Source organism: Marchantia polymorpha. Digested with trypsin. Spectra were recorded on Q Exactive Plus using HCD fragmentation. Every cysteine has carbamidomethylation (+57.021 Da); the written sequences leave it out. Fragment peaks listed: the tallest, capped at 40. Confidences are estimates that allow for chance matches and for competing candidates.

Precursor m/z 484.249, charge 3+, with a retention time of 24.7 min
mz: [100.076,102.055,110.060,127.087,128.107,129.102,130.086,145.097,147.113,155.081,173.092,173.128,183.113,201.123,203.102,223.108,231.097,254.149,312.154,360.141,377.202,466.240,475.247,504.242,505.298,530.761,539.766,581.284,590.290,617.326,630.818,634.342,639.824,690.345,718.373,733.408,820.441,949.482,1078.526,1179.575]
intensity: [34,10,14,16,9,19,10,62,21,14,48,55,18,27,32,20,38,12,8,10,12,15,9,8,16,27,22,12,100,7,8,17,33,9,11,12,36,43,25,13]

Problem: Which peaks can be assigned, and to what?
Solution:
immonium E: 102.055
y(1)-H2O: 129.102
y(1)-NH3: 130.086
a(2): 145.097
y(1): 147.113
b(2)-H2O: 155.081
b(2): 173.092
int. TV-CO: 173.128
int. TV-H2O: 183.113
int. TV: 201.123
int. TE-CO: 203.102
int. TE: 231.097
b(3)-H2O: 254.149
int. TEE: 360.141
y(3): 377.202
y(8)-H2O 2+: 466.240
y(8) 2+: 475.247
y(4): 505.298
y(9)-H2O 2+: 530.761
y(9) 2+: 539.766
y(10)-H2O 2+: 581.284
y(10) 2+: 590.290
y(11)-H2O 2+: 630.818
y(5): 634.342
y(11) 2+: 639.824
y(12) 2+: 690.345
y(6): 733.408
y(7): 820.441
y(8): 949.482
y(9): 1078.526
y(10): 1179.575

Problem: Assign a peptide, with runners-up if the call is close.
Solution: ATVTEESVEKTEK
Confidence: 0.99
Could also be: n/a

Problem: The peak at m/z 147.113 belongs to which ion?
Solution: The peak at m/z 147.113 is y(1): the last residue (K), charge 1+.